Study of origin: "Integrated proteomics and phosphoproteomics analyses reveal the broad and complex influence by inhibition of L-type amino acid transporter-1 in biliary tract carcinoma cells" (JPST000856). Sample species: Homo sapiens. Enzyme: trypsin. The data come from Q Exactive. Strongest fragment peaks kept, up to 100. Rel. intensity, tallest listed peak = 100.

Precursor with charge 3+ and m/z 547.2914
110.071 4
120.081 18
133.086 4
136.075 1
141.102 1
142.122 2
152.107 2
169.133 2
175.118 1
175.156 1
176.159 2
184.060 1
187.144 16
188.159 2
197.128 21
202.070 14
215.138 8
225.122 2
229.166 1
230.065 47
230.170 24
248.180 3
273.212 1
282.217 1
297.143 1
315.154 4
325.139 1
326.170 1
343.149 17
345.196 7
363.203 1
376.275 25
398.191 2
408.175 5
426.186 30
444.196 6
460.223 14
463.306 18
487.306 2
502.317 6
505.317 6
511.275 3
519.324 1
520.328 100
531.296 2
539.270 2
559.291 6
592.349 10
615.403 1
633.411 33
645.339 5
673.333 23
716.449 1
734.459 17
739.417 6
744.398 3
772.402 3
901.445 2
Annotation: imm F 120.08, whole tag 230.17, b(1) 345.20, y(1) 376.28, b(2) 460.22, y(2)-H2O 487.31, y(2) 505.32, a(3) 531.30, b(3) 559.29, y(3) 592.35, a(4) 645.34, b(4) 673.33, y(4) 739.42, b(5) 772.40, b(6) 901.45
Best hit: [TMT6plex]-N[Deamidated]DVNVEFSEK[TMT6plex] [firm, 99%]
Modifications: a TMT 6/10/11-plex tag on the N-terminus, deamidation on N1 and a TMT 6/10/11-plex tag on K10
Chemical formula: C66[13C]8H116N14[15N]2O25
Calculated mass: 1638.8507 Da
Mass error: +1.0 ppm
Bonds covered: 9 of 9
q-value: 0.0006
Protein match: Protein SGT1 homolog (SUGT1, Q9Y2Z0)
Residues: 195-204
Measured neutral mass: 1638.852 Da